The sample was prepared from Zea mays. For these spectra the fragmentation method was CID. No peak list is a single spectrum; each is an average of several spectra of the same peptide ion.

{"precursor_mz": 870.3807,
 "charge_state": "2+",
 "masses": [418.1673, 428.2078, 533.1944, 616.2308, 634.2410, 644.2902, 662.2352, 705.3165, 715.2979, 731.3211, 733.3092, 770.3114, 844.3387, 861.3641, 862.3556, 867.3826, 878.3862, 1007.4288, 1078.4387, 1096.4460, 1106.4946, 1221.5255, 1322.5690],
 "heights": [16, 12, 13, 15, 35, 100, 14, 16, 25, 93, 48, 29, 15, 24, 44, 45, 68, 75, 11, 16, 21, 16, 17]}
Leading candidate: SLGC[Carbamidomethyl]TDVEFSPEDAGR (prob. 99%)
Modifications: carbamidomethylation on C4; Explained intensity: 87%; Bond coverage: 8 of 15; Order not fixed by the main ion series: S1-L2, G3-C4, P11-R16
Fragment ions:
m/z 418.1673: b(4)
m/z 616.2308: b(6)-H2O
m/z 634.2410: b(6)
m/z 644.2902: y(6)
m/z 705.3165: a(7)
m/z 715.2979: b(7)-H2O
m/z 731.3211: y(7)
m/z 733.3092: b(7)
m/z 770.3114: y(14) 2+
m/z 844.3387: b(8)-H2O
m/z 861.3641: p-H2O 2+
m/z 862.3556: b(8)
m/z 878.3862: y(8)
m/z 1007.4288: y(9)
m/z 1078.4387: b(10)-H2O
m/z 1096.4460: b(10)
m/z 1106.4946: y(10)
m/z 1221.5255: y(11)